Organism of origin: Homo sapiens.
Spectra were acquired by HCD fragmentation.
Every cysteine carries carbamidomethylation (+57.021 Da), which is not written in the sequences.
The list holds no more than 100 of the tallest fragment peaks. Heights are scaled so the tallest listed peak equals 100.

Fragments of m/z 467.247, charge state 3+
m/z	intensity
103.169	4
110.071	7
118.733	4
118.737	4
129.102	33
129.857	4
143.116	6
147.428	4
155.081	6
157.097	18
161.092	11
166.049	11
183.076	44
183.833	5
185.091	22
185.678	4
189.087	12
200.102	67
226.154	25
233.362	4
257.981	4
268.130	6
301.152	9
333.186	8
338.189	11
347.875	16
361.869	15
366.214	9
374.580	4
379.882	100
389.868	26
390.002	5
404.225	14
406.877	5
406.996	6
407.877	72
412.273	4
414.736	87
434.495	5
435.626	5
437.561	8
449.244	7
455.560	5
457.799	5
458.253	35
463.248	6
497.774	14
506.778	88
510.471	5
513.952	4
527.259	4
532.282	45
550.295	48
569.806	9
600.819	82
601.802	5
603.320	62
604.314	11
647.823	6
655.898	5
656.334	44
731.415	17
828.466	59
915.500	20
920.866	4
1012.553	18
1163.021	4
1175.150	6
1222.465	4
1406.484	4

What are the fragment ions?
int. SP-CO (157.097), int. TS-CO (161.092), b2-NH3 (183.076), int. SP (185.091), int. TS (189.087), b2 (200.102), int. PK (226.154), b3 (301.152), y3 (333.186), y8^2+ (366.214), y4 (404.225), y9^2+ (414.736), y10-H2O^2+ (449.244), y10^2+ (458.253), y11-H2O^2+ (497.774), y11^2+ (506.778), y6 (532.282), y12^2+ (550.295), y13^2+ (600.819), y7 (603.320), y14-NH3^2+ (656.334), y8 (731.415), y9 (828.466), y10 (915.500), y11 (1012.553)

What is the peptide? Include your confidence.
1. AQTSPSPKAGAATGR [high]

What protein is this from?
ATP synthase F(1) complex subunit beta, mitochondrial (ATP5F1B, P06576), residues 48 to 62.

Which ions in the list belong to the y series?
y3, y4, y6, y7, y8, y9, y10, y11, y12 and y13.